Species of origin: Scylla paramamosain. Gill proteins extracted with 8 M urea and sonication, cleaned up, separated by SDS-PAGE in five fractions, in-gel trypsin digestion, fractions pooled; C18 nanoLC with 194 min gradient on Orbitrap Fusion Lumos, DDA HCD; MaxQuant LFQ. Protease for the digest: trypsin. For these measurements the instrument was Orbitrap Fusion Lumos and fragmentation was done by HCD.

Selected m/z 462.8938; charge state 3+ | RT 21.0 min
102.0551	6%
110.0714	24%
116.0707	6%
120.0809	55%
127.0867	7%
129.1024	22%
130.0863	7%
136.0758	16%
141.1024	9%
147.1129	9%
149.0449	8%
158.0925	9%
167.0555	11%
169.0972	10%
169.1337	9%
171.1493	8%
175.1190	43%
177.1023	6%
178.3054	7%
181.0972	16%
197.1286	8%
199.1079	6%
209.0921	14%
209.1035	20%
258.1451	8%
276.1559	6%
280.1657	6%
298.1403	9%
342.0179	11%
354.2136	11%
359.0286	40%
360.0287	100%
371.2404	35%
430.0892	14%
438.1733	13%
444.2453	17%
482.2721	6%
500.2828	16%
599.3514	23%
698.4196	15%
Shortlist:
  AHNDIGFSTPAEK, 90%
Bond coverage: 5 of 12 | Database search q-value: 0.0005 | Protein match: Uncharacterized protein (O3P69_009997, A0AAW0SNL7) | Neutral mass: 1385.660 Da
Ion assignments:
ion	m/z
imm. E	102.0551
imm. H	110.0714
imm. F	120.0809
y1-H2O	129.1024
y1-NH3	130.0863
y1	147.1129
b2	209.1035
y2-H2O	258.1451
y2	276.1559
internal PAE	298.1403
b4	438.1733
y4	444.2453